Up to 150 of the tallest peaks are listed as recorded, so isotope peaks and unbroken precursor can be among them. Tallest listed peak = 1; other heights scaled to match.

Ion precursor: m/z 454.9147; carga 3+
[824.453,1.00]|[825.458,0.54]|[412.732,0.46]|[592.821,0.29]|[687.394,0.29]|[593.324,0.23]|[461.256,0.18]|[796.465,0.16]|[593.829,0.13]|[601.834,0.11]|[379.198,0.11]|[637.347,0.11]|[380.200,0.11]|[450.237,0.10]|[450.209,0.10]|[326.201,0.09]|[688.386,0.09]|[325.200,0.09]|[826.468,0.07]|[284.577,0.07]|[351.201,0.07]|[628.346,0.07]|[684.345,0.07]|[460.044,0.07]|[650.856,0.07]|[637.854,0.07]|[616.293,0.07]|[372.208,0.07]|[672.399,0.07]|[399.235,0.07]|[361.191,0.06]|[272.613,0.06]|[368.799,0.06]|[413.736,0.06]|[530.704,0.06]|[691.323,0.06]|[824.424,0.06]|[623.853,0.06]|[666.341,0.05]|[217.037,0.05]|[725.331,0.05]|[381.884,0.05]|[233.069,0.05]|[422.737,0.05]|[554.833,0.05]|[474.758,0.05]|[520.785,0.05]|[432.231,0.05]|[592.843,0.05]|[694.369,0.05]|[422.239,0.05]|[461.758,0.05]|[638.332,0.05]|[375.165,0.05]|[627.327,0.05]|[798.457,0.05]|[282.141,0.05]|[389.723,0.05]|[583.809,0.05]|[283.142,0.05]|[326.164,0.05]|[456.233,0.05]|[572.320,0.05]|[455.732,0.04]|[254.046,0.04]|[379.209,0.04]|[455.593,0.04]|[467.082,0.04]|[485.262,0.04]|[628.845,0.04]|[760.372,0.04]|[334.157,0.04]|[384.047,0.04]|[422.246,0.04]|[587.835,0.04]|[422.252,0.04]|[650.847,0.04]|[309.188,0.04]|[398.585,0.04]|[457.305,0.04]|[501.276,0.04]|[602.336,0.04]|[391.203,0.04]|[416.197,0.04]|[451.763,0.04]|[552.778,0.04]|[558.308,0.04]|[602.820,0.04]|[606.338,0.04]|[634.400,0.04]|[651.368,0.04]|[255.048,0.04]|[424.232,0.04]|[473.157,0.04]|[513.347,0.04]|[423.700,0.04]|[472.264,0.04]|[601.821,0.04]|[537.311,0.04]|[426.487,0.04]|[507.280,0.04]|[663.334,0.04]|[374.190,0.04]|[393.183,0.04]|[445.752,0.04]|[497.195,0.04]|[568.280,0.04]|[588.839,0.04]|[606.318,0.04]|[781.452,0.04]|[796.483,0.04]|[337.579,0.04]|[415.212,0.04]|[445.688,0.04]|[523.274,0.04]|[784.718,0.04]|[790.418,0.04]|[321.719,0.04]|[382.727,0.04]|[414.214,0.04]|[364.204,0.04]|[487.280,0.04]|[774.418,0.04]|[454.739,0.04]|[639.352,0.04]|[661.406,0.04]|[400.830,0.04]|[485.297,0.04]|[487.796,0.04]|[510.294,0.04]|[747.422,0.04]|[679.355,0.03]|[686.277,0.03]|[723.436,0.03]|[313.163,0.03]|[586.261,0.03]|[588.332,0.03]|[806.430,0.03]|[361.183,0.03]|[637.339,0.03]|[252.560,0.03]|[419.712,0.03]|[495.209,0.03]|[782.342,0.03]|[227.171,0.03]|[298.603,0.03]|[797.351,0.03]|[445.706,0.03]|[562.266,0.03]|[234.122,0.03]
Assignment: RPAPPPAHPPPSAA
Est. probability: 99%
Modified residues: none
Calculated mass: 1361.7204 Da
Matched intensity: 40%
Backbone bonds with an ion: 9 of 13
Observed mass: 1361.722 Da
Order not shown by the fragments: R1-A3
Peak annotations:
y8++: 374.190
b3: 325.200
b4: 422.252
b7: 687.394
b8: 824.453
b8++: 412.732
b9++: 461.256
b11++: 558.308
b12++: 601.821
b13++: 637.347
b8-H2O: 806.430
b10-NH3++: 501.276
b12-H2O++: 592.821
b13-H2O++: 628.346
internal-PPPS: 379.198
internal-PPPSA: 450.237
b9++ 13C: 461.758
b12-H2O++ 13C: 593.324
b12-H2O++ 13C2: 593.829
b13-H2O++ 13C: 628.845
b13++ 13C: 637.854
b8 13C: 825.458
b8 13C2: 826.468

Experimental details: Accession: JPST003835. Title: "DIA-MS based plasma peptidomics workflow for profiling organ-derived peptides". The biological material was derived from Mus musculus. Conditions of this sample: material: liver; extract: endogenous peptide extract. Was there a digestion step? No, the peptides were measured without protease treatment. MS instrument: timsTOF HT.